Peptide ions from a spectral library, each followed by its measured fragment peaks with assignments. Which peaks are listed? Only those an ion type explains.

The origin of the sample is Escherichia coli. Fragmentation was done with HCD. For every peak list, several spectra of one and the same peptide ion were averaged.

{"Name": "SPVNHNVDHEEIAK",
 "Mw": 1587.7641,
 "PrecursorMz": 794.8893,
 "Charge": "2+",
 "moz": [110.071, 129.102, 130.086, 147.113, 157.097, 185.092, 200.139, 218.150, 266.150, 284.160, 331.234, 398.203, 460.276, 500.733, 507.267, 535.262, 556.743, 565.258, 589.319, 596.291, 620.770, 621.264, 629.776, 644.799, 649.301, 653.313, 677.807, 686.318, 702.847, 713.325, 721.836, 726.378, 748.373, 751.372, 785.883, 786.378, 841.404, 846.368, 863.400, 940.474, 1000.459, 1054.516, 1129.501, 1191.574, 1258.546, 1305.618, 1371.630, 1404.685],
 "abundance": [15, 21, 8, 22, 22, 25, 6, 34, 15, 13, 17, 14, 14, 12, 11, 13, 6, 35, 9, 12, 10, 20, 100, 7, 11, 23, 8, 32, 7, 7, 22, 26, 10, 14, 23, 48, 13, 8, 21, 11, 7, 26, 8, 19, 15, 16, 9, 6],
 "ion": ["Imm-H", "y1-H2O", "y1-NH3", "y1", "a2", "b2", "y2-H2O", "y2", "b3-H2O", "b3", "y3", "b4", "y4", "b9²⁺", "a5", "b5", "b10-NH3²⁺", "b10²⁺", "y5", "y10²⁺", "b11-H2O²⁺", "b11-NH3²⁺", "b11²⁺", "y11-NH3²⁺", "b6", "y11²⁺", "b12-NH3²⁺", "b12²⁺", "y12²⁺", "b13-NH3²⁺", "b13²⁺", "y6", "b7", "y13²⁺", "p-H2O²⁺", "p-NH3²⁺", "y7", "b8-NH3", "b8", "y8", "b9", "y9", "b10", "y10", "b11", "y11", "b12", "y12"]}
ID confidence: confident

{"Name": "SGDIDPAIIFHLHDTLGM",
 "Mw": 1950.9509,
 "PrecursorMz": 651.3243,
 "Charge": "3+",
 "moz": [145.061, 150.059, 207.080, 260.088, 282.182, 284.125, 673.297, 732.887, 923.445, 1070.512, 1183.598],
 "abundance": [51, 19, 15, 100, 26, 49, 14, 13, 11, 17, 17],
 "ion": ["b2", "y1", "y2", "b3", "internal-PAI", "internal-DPA", "y6", "y13²⁺", "y8", "y9", "y10"]}
ID confidence: confident

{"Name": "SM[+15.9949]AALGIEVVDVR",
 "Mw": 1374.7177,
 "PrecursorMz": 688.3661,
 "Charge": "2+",
 "moz": [102.055, 158.092, 171.077, 175.119, 235.075, 242.114, 274.188, 300.155, 306.112, 313.188, 349.155, 377.149, 399.226, 587.351, 716.393, 829.481, 886.501, 999.585, 1070.623, 1141.661],
 "abundance": [8, 10, 12, 60, 69, 11, 100, 10, 72, 6, 7, 20, 7, 12, 17, 9, 61, 35, 19, 25],
 "ion": ["Imm-E", "y1-NH3", "b2-CH4SO", "y1", "b2", "b3-CH4SO", "y2", "internal-GIE", "b3", "internal-AALG", "a4", "b4", "internal-GIEV", "y5", "y6", "y7", "y8", "y9", "y10", "y11"]}
ID confidence: confident

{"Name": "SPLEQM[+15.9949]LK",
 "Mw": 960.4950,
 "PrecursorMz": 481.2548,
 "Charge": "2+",
 "moz": [101.071, 102.055, 129.102, 130.086, 147.113, 157.097, 185.092, 260.197, 343.234, 371.194, 387.132, 405.144, 405.740, 407.233, 437.739, 468.245, 471.294, 517.281, 535.292, 600.336, 646.322, 664.334, 713.419, 777.417],
 "abundance": [16, 12, 92, 38, 65, 100, 50, 16, 19, 18, 17, 13, 15, 17, 17, 11, 16, 10, 14, 41, 11, 41, 55, 38],
 "ion": ["Imm-Q", "Imm-E", "y1-H2O", "y1-NH3", "y1", "a2", "b2", "y2", "y3-CH4SO", "internal-LEQ", "internal-EQM[+15.9949]-H2O", "internal-EQM[+15.9949]", "y7-CH4SO²⁺", "y3", "y7²⁺", "internal-PLEQ", "y4-CH4SO", "y4-H2O", "y4", "y5-CH4SO", "y5-H2O", "y5", "y6-CH4SO", "y6"]}
ID confidence: confident